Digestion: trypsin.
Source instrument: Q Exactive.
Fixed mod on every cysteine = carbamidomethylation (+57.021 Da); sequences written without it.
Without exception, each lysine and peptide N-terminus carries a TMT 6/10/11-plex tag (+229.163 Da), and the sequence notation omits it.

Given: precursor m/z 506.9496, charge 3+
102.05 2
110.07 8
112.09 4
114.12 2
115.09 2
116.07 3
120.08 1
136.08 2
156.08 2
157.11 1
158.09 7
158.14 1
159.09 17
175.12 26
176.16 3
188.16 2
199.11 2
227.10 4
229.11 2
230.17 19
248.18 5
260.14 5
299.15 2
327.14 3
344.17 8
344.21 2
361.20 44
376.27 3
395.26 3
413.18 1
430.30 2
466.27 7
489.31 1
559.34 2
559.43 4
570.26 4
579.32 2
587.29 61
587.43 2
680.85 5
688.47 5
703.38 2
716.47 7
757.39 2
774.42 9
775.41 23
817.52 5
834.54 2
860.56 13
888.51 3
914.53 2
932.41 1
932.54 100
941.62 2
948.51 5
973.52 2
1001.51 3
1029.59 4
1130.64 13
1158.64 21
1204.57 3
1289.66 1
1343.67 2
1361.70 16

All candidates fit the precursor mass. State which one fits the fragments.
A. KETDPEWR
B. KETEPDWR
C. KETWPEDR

The answer is A.

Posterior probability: 99%
Fragment annotation: 932.54: b4, 587.29: y4, 361.20: y2, 175.12: y1, 1158.64: b6, 230.17: tag ion, 159.09: imm W, 1130.64: a6, 344.17: y2-17, 716.47: b2, 158.09: y1-17, 688.47: a2, 817.52: b3, 570.26: y4-17, 1029.59: b5, 227.10: int. PE, 112.09: imm R-17, 559.43: a1, 914.53: b4-18, 587.43: b1, 199.11: int. PE-28, 102.05: imm E, 157.11: y1-18, 413.18: int. PEW, 932.41: y7